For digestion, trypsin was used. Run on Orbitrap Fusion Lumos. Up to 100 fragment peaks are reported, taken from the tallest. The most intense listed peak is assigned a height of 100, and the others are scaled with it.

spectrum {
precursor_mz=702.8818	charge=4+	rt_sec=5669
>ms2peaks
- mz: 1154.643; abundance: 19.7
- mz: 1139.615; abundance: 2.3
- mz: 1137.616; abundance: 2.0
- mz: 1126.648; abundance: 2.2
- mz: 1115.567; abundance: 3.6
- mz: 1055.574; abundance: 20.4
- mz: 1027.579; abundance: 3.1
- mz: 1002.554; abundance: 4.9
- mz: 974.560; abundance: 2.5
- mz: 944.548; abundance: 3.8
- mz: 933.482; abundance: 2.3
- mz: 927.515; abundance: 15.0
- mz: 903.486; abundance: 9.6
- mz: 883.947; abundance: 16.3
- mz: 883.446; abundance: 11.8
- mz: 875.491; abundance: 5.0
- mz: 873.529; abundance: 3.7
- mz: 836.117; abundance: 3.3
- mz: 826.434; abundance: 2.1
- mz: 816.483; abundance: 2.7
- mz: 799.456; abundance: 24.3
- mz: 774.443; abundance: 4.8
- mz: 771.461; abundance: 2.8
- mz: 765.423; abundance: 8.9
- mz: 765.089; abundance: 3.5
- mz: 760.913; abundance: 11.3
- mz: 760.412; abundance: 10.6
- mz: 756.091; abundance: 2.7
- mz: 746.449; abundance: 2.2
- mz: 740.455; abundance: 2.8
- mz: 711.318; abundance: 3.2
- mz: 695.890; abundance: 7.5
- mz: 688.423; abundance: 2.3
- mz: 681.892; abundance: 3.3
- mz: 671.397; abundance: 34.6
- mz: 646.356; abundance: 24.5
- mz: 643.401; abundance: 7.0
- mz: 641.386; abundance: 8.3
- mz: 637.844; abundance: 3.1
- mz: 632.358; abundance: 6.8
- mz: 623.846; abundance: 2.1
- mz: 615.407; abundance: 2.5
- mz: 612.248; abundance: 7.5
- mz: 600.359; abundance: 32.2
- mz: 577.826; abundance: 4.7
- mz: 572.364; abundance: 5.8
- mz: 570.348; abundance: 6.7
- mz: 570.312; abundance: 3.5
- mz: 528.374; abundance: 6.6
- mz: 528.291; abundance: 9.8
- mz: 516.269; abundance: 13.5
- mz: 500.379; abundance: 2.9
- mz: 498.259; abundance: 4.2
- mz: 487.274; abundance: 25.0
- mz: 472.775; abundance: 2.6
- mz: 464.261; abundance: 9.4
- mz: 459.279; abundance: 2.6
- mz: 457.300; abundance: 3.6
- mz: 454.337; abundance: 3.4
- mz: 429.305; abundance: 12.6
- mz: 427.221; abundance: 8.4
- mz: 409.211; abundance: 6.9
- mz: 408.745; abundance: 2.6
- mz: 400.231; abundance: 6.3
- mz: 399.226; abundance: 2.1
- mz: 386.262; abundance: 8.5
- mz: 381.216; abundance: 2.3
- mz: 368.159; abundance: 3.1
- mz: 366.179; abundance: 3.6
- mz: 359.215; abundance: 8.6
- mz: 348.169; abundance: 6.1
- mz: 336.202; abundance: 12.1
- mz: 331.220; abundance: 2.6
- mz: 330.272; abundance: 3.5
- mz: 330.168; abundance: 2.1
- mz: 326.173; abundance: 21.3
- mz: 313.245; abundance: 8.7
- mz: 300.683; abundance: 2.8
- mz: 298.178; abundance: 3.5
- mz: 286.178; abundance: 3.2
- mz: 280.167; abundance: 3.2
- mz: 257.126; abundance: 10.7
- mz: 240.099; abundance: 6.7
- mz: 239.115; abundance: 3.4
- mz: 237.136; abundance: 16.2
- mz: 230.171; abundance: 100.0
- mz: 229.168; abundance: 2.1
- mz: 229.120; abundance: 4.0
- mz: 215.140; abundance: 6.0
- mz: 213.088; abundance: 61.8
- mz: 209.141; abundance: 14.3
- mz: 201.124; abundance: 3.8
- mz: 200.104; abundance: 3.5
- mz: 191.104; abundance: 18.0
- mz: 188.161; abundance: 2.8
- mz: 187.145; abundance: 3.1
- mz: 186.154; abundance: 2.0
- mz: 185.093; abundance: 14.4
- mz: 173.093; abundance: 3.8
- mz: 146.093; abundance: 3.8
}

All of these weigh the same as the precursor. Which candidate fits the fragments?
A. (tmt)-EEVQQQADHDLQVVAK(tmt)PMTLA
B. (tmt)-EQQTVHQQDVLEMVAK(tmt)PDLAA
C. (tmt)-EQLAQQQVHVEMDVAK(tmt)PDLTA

C, sequence (tmt)-EQLAQQQVHVEMDVAK(tmt)PDLTA.

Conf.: 0.99
Marked peaks:
m/z 191.104: y2
m/z 516.269: y5
m/z 873.529: y6
m/z 359.215: b1
m/z 487.274: b2
m/z 600.359: b3
m/z 671.397: b4
m/z 799.456: b5
m/z 927.515: b6
m/z 1055.574: b7
m/z 1154.643: b8
m/z 646.356: b9^2
m/z 695.890: b10^2
m/z 760.412: b11^2
m/z 883.446: b13^2
m/z 765.089: b16^3
m/z 173.093: y2-H2O
m/z 286.178: y3-H2O
m/z 498.259: y5-H2O
m/z 1137.616: b8-NH3
m/z 637.844: b9-NH3^2
m/z 331.220: a1
m/z 459.279: a2
m/z 572.364: a3
m/z 643.401: a4
m/z 771.461: a5
m/z 1027.579: a7
m/z 1126.648: a8
m/z 326.173: int PDL
m/z 330.168: int DLT
m/z 336.202: int VHV
m/z 348.169: int HVE-H2O
m/z 366.179: int HVE
m/z 427.221: int PDLT
m/z 464.261: int QVHV
m/z 528.374: int VAK(tmt)
m/z 570.348: int K(tmt)PD
m/z 641.386: int AK(tmt)PD
m/z 230.171: whole tag
m/z 760.913: b11^2 iso1
m/z 765.423: b16^3 iso1
m/z 883.947: b13^2 iso1